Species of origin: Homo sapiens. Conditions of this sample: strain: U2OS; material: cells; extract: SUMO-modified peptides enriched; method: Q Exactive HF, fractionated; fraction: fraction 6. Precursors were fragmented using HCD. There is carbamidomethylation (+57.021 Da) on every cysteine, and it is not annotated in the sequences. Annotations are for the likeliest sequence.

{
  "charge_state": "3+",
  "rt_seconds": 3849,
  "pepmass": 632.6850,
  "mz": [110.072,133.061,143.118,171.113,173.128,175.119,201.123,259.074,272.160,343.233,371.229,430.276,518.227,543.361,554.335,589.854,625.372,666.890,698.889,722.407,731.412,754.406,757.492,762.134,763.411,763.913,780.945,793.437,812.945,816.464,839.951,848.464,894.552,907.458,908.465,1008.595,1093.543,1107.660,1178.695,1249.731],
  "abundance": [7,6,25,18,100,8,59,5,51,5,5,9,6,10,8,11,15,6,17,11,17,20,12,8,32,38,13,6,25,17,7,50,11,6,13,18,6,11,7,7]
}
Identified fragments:
H immonium: 110.072
AV-CO internal: 143.118
AV internal: 171.113
a2+: 173.128
y1+: 175.119
b2+: 201.123
b3+: 272.160
a4+: 343.233
b4+: 371.229
y4+: 430.276
y5+: 543.361
y10++: 554.335
y11++: 589.854
y12++: 625.372
y13-CH4SO++: 666.890
y13++: 698.889
y14-CH4SO++: 731.412
y14-H2O++: 754.406
y7+: 757.492
y14++: 763.411
y14++ isotope: 763.913
y15-CH4SO++: 780.945
y15++: 812.945
y16-CH4SO++: 816.464
y16-NH3++: 839.951
y16++: 848.464
y8+: 894.552
y9+: 1008.595
y10+: 1107.660
y11+: 1178.695
y12+: 1249.731
Best match: SLAVEM(ox)AAVNHTILALAR
Assignment confidence: 99%
Close rivals: nothing close
PTMs: oxidation on M6; Chemical formula: C82H142N24O25S; Mass error: +1.7 ppm; Matched intensity: 90%; From protein: Homeobox-containing protein 1 (HMBOX1, Q6NT76); Precursor neutral mass: 1895.033 Da; Order not fixed by the main ion series: S1-L2, T12-I13, A15-A17